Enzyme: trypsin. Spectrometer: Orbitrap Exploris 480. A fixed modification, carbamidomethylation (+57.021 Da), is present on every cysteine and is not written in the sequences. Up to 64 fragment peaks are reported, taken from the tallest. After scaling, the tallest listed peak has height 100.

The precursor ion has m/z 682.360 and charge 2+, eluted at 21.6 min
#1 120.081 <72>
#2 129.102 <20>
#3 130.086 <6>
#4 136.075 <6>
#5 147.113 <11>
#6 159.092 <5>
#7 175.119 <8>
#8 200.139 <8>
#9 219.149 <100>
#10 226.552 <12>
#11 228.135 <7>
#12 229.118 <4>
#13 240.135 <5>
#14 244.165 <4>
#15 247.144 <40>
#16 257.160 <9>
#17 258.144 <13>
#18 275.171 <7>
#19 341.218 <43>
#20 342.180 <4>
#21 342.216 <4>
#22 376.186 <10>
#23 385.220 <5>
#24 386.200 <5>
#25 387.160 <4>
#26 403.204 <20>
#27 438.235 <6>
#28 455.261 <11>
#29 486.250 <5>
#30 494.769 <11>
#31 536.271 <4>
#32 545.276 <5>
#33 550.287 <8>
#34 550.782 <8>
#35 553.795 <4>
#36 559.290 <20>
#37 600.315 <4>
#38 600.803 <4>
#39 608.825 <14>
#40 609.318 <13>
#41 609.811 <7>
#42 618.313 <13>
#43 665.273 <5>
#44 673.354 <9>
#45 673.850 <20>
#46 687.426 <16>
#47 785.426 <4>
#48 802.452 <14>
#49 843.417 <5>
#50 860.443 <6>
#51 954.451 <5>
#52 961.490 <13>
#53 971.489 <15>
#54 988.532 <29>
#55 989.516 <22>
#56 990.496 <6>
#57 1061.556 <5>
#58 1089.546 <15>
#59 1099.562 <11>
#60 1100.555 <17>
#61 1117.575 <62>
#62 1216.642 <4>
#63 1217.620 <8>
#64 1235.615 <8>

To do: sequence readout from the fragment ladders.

The precursor, m/z 682.360 with charge state 2+, has neutral mass 1362.705 Da.

With water plus a proton (19.018) as the starting point, the y ladder from the C-terminus reads:
y1 147.113: +128.095 = K
y2 275.171: +128.058 = Q
y ion 687.426: +412.255 = an unresolved gap
y ion 802.452: +115.026 = D
y ion 988.532: +186.080 = W
y ion 1117.575: +129.043 = E
y ion 1216.642: +99.067 = V
Interval from the last y ion to the full peptide (MH+): 147.07 = F

b ladder from the N-terminus, baseline proton = 1.007:
b2 247.144: +246.137 = a gap consistent with F + V
b3 376.186: +129.042 = E
b ion 961.490: +585.304 = an unresolved gap
b ion 1089.546: +128.056 = Q
From the last b ion to the whole peptide (MH+, less water): 256.16 = a gap consistent with K + Q

The complement of y 687.426 lies 284.20 from b 961.490: a gap consistent with K + R

Together the steps give FVEWD<gap 284.20>QQK, with each open stretch written as its mass.

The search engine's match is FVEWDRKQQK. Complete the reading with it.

RK weighs 284.196, for the gap of 284.20.
Its calculated mass is 1362.704 Da, and the precursor gives 1362.705.

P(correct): 0.99
Assignments: 120.081 = F immonium, 129.102 = y1-H2O, 130.086 = y1-NH3, 147.113 = y1, 159.092 = W immonium, 219.149 = a2, 229.118 = VE internal, 247.144 = b2, 257.160 = y2-H2O, 258.144 = y2-NH3, 275.171 = y2, 376.186 = b3, 385.220 = y3-H2O, 386.200 = y3-NH3, 494.769 = y7^2+, 536.271 = b8-H2O^2+, 545.276 = b8^2+, 550.287 = y8-H2O^2+, 550.782 = y8-NH3^2+, 559.290 = y8^2+, 600.315 = y9-NH3^2+, 608.825 = y9^2+, 673.354 = p-H2O^2+, 673.850 = p-NH3^2+, 687.426 = y5, 785.426 = y6-NH3, 802.452 = y6, 961.490 = b7, 988.532 = y7, 1061.556 = a8, 1089.546 = b8, 1099.562 = y8-H2O, 1100.555 = y8-NH3, 1117.575 = y8, 1216.642 = y9